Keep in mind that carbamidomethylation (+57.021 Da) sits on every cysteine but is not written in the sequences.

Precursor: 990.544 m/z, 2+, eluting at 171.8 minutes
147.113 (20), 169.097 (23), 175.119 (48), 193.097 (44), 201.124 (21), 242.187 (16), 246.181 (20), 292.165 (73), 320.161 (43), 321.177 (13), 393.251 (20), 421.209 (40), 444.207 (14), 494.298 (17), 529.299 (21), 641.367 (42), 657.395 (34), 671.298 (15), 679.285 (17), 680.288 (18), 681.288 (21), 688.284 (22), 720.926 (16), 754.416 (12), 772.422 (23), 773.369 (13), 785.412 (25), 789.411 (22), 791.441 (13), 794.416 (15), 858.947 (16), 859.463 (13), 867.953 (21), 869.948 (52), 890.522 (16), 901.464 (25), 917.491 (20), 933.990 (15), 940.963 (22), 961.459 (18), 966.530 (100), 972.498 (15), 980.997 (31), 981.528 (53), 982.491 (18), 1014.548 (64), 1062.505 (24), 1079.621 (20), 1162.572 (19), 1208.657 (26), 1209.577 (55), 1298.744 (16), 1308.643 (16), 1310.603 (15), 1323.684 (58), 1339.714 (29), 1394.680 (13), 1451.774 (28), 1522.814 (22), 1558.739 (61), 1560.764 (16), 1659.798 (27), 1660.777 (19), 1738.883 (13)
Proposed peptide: no confident match
Neutral mass: 1979.073 Da

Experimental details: Conditions of this sample: organism: Synechococcus; treatment: cyanophage infection. Enzymatic digestion was performed using trypsin. The measurements used Q Exactive as the mass spectrometer and HCD for fragmentation.